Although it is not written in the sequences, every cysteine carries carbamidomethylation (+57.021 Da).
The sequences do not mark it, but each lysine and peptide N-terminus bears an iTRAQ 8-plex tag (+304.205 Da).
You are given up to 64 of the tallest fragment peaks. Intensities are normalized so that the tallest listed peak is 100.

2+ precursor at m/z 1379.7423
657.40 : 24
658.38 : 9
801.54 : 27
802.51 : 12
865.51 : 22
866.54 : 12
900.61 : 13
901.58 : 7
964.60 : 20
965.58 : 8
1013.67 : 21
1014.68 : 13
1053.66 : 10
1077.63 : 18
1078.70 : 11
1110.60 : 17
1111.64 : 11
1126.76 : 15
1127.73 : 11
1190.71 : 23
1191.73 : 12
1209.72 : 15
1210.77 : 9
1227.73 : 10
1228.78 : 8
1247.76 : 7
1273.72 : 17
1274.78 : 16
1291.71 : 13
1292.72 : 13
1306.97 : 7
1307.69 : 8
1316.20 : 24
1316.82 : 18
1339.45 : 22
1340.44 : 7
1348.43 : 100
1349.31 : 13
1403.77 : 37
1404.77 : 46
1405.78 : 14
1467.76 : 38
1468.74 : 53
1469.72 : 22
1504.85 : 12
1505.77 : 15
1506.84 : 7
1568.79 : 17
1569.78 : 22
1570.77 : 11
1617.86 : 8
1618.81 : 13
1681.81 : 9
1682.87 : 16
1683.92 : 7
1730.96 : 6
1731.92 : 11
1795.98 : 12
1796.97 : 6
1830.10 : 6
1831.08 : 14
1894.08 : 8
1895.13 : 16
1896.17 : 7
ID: AM(ox)NLDVLLTPM(ox)LGPALDLNTPGR 90%
Precursor mass error: -0.4 ppm | Intensity explained: 28% | Cleavages seen: 8 of 22 | Protein: Fatty-acid amide hydrolase 1 (Faah, P97612) | Protein positions: 464-486 | Order not fixed by the main ion series: A1-D5, P10-L12, P14-D17, L18-R23
Ions assigned: {"y6": 657.40, "y10": 1053.66, "y11": 1110.60, "y14": 1467.76, "y15": 1568.79, "y16": 1681.81, "y18": 1894.08, "b5": 865.51, "b6": 964.60, "b7": 1077.63, "b8": 1190.71, "b9": 1291.71, "b9-H2O": 1273.72, "y6 isotope": 658.38, "b5 isotope": 866.54, "b6 isotope": 965.58, "b7 isotope": 1078.70, "y11 isotope": 1111.64, "b8 isotope": 1191.73}

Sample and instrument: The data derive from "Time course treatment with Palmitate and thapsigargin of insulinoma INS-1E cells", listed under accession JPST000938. Source species: Rattus rattus. The sample: material: INS-1E insulinoma cells; strain: INS-1E. The proteins were cleaved with trypsin. Peptides were fragmented with CID and the spectra were recorded on LTQ Orbitrap Velos. Fragment tolerance: 0.5 m/z.